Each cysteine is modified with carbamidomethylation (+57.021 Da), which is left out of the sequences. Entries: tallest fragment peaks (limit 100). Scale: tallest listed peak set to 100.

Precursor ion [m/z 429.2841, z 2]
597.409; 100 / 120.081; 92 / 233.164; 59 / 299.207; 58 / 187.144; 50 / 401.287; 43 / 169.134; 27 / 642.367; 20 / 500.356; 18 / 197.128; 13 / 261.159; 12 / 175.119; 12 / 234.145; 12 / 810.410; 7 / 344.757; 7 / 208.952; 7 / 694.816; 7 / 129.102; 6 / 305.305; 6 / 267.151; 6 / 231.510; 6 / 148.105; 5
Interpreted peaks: 175.119 y1; 401.287 y3; 500.356 y4; 597.409 y5; 299.207 y5(2+); 261.159 b2; 233.164 a2; 169.134 int(PV-CO); 197.128 int(PV); 120.081 immonium F
Sequence: FLPVILR
P(correct): 0.95
Other possibilities: none
Chemical formula: C43H72N10O8
Share of listed intensity explained: 76%
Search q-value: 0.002
Protein: Hydroperoxide lyase (hpl, Q8L6G1)
Location: 345-351
Protein's organism: Physcomitrium patens
Order taken from the database: F1-L2

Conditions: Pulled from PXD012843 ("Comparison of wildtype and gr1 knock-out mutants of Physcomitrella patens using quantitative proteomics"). Taxonomy: Physcomitrium patens. Sample details: material: protonema; treatment: low light; mixed genotypes: wild type background (plastid roGFP2 sensor line) and gr1 knockout. Digestion protease: trypsin. The fragmentation method was HCD, and the measurements were made on Q Exactive.